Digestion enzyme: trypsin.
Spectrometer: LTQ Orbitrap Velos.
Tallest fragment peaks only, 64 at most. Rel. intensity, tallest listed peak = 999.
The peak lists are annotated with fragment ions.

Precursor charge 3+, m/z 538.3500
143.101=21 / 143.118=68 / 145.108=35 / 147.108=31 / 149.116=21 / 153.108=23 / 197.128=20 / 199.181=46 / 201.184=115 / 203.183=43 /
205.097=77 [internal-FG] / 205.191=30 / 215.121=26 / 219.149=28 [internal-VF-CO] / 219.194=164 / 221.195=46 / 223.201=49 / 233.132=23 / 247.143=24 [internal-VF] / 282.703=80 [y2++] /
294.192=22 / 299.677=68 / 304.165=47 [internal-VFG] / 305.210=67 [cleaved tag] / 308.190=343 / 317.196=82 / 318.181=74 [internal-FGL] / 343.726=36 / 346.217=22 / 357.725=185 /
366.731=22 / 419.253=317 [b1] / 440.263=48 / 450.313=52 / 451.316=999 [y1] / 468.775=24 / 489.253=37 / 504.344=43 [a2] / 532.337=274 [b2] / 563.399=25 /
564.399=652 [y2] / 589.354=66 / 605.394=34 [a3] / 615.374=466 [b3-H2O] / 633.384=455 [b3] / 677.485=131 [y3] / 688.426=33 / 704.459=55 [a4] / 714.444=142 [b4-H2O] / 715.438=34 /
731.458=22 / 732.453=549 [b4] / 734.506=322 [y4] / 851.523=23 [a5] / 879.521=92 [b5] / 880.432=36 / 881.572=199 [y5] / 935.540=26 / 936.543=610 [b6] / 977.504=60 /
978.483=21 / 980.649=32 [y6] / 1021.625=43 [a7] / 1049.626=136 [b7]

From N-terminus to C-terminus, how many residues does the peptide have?
Its length is 9 residues.

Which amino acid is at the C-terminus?
K, lysine.

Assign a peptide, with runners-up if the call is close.
(itraq8)-NLTVFGLLK(itraq8)
Confidence: confident
Close rivals: none close